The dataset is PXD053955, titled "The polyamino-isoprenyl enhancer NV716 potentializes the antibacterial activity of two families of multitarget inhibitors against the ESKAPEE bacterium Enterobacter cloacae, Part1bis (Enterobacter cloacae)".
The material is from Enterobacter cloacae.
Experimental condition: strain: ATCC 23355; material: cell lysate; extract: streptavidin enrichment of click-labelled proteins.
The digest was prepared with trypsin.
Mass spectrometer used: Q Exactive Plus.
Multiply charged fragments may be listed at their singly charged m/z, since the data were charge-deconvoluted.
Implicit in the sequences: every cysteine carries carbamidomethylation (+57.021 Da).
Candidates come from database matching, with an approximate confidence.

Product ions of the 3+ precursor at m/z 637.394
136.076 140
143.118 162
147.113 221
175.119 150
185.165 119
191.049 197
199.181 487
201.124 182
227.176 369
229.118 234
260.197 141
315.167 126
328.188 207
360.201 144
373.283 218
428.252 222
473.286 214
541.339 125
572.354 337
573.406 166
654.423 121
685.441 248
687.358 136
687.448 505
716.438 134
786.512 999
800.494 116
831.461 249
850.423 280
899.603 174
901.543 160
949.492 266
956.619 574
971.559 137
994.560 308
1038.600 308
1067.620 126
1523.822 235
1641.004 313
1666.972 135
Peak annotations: 147.113 -> y1 +K, 260.197 -> y2 +I, 373.283 -> y3 +L, 573.406 -> y5 +SI, 687.448 -> y6 +N, 786.512 -> y7 +V, 899.603 -> y8 +I, 956.619 -> y9 +G, 685.441 -> y12++ +IEK[Carbamyl], 227.176 -> b2 +IL, 541.339 -> b5 +KEG, 654.423 -> b6 +I, 1666.972 -> y15-NH3, 994.560 -> b9-NH3, 199.181 -> a2, 201.124 -> SI internal, 315.167 -> KEG internal, 428.252 -> LKEG internal
ID: ILKEGIEK[Carbamyl]GIVNSILIK [very likely]
Monoisotopic mass: 1909.1612 Da | Explained intensity: 55% | Backbone bonds with an ion: 11 of 16 | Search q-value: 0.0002 | Precursor neutral mass: 1909.160 Da | Residues the ladder does not order: K3-G5, E7-K8, S13-I14